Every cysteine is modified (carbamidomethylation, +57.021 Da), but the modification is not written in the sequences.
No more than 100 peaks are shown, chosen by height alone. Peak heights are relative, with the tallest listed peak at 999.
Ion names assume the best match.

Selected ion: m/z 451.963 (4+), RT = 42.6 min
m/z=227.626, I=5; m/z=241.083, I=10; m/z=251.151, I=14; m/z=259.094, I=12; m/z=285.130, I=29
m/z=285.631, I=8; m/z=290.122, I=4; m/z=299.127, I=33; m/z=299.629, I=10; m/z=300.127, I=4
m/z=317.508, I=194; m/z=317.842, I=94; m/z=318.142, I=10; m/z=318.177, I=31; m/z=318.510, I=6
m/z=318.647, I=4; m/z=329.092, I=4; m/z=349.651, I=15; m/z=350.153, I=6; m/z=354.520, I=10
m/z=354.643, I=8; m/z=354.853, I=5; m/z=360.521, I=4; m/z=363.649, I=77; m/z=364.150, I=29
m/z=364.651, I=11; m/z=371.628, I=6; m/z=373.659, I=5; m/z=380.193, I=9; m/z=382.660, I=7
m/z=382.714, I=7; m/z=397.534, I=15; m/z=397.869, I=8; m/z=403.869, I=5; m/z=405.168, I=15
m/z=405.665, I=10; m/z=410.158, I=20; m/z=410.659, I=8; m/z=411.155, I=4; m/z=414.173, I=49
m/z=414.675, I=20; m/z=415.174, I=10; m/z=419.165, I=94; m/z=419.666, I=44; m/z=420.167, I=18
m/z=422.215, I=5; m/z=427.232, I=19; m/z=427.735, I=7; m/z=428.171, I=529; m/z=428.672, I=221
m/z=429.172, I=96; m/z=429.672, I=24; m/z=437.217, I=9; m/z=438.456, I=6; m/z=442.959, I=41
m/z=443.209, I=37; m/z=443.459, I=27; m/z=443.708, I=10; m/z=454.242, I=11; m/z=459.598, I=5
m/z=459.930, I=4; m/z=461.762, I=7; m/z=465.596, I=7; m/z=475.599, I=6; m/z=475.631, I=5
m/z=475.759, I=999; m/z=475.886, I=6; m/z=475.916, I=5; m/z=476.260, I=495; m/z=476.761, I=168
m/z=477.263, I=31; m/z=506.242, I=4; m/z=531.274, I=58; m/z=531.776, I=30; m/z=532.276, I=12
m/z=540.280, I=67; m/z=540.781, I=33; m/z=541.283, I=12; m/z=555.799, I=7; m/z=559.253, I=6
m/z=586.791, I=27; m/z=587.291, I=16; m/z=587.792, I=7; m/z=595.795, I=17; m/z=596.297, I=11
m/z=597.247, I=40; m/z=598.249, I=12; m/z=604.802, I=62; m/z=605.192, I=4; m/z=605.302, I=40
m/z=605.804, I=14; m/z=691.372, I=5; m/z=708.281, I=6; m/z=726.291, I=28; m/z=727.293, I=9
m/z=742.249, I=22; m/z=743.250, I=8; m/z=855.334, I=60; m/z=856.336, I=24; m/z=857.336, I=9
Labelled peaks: y8(2+) = 427.232, y9(2+) +P = 475.759, y9(3+) = 317.508, y10(2+) +E = 540.280, y10(3+) = 360.521, y11(2+) +E = 604.802, y13(3+) +GC = 475.886, b2 +IH = 251.151, b3 +E = 380.193, b4 +G = 437.217, b5 +C = 597.247, b5(2+) = 299.127, b6 +E = 726.291, b6(2+) = 363.649, b7 +E = 855.334, b7(2+) = 428.171, y10-18(2+) = 531.274, y11-18(2+) = 595.795, b5-18(2+) = 290.122, b6-18 = 708.281, b6-18(2+) = 354.643, b7-18(2+) = 419.165, int. EE-18 = 241.083, int. EE = 259.094, b5(2+) M+1 = 299.629, y9(3+) M+1 = 317.842, y9(3+) M+2 = 318.177, y9(3+) M+3 = 318.510, b6(2+) M+1 = 364.150, b6(2+) M+2 = 364.651, b7-18(2+) M+1 = 419.666, b7-18(2+) M+2 = 420.167, y8(2+) M+1 = 427.735, b7(2+) M+1 = 428.672, b7(2+) M+2 = 429.172, b7(2+) M+3 = 429.672, y9(2+) M+1 = 476.260, y9(2+) M+2 = 476.761, y9(2+) M+3 = 477.263, y10-18(2+) M+1 = 531.776, y10-18(2+) M+2 = 532.276, y10(2+) M+1 = 540.781, y10(2+) M+2 = 541.283, y11-18(2+) M+1 = 596.297, b5 M+1 = 598.249, y11(2+) M+1 = 605.302, y11(2+) M+2 = 605.804, b6 M+1 = 727.293, b7 M+1 = 856.336, b7 M+2 = 857.336
Match: IHEGCEEPAT[Formyl]HNALAK
Probability: 0.35
Other contenders: none in contention

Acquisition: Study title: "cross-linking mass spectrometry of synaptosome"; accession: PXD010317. organism=Mus musculus. Cross-linking mass spectrometry with the MS-cleavable cross-linker DSSO was used to map protein-protein interactions and complex architecture in synaptosome and microsome fractions from mouse hippocampus and cerebellum. Each preparation was fractionated by strong cation exchange and the later, higher-charged fractions were analysed by LC-MS. Sample details: run type: fraction series; strain: C57BL/6; material: cerebellum; extract: synaptosome fraction; treatment: DSSO cross-linking; fraction: SCX fraction 19. For digestion, trypsin was used. The instrument in this experiment was LTQ Orbitrap Elite; ions were fragmented by CID.